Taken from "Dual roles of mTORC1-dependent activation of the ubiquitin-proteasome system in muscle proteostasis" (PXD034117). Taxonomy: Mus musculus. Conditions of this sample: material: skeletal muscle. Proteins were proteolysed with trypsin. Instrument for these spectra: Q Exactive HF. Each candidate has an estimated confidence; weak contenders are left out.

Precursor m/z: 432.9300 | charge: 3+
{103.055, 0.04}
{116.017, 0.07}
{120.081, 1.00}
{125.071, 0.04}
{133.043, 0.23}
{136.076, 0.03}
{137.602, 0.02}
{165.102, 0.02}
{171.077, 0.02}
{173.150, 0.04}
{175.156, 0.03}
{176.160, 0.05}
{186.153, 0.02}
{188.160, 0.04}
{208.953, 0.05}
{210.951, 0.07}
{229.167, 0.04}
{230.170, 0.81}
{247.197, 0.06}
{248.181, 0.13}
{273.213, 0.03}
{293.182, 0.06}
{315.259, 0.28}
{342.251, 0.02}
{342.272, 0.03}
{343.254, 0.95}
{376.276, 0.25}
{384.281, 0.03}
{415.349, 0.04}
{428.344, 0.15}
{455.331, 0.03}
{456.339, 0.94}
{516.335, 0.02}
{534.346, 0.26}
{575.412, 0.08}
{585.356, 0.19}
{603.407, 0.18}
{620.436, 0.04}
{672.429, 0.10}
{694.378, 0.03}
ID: (tmt)-LLFC(cam)TGK(tmt)
P(correct): 0.65
Lower-ranked matches: (tmt)-LIFC(cam)TGK(tmt) (0.30)
Observed mass: 1295.768 Da
Marked peaks (first sequence): 120.081 (imm. F) | 133.043 (imm. C(cam)) | 230.170 (whole tag) | 315.259 (a1) | 343.254 (b1) | 376.276 (y1) | 428.344 (a2) | 456.339 (b2) | 516.335 (y3-H2O) | 534.346 (y3) | 575.412 (a3) | 603.407 (b3) | 694.378 (y4)